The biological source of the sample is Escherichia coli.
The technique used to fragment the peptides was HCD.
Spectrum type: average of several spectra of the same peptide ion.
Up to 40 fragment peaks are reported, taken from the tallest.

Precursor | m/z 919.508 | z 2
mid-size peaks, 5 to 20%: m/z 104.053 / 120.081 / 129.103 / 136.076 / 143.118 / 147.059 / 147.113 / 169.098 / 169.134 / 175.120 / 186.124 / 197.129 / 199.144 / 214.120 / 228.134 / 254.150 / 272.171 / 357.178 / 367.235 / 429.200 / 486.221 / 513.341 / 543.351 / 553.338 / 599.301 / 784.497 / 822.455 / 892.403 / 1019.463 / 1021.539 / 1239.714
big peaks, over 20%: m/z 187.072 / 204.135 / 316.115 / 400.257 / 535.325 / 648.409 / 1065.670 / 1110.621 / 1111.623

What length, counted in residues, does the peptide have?
18 amino acid residues.

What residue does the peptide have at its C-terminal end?
Lysine, symbol K.

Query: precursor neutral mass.
With 1.00728 as the proton mass, (m/z − 1.00728) × 2 = 1837.001 Da.

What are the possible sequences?
#1 AVGEELC(+71.04)PALGLTIPVGK (near certain)

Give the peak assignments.
y4 400.257
y11 1065.670
y2 204.135
int(GE) 187.072
int(GEE) 316.115
a2 143.118
y12 1239.714
b3 228.134
y8 784.497
y2-H2O 186.124
y1-H2O 129.103
y1 147.113
int(PA) 169.098
int(PALGLT) 553.338
int(PVG) 254.150
int(PV-CO) 169.134
int(PV) 197.129
b4 357.178
b6 599.301
int(IPVG) 367.235
b5 486.221
int(GEEL) 429.200
y5 513.341

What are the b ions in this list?
b3, b4, b5 and b6.

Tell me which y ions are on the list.
y1, y2, y4, y5, y8, y11 and y12.

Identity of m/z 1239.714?
m/z 1239.714 corresponds to y12, i.e. the last 12 residues (CPALGLTIPVGK), charge 1+.

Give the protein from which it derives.
Phosphoribosylformylglycinamidine synthase (purL, P15254), residues 759 to 776.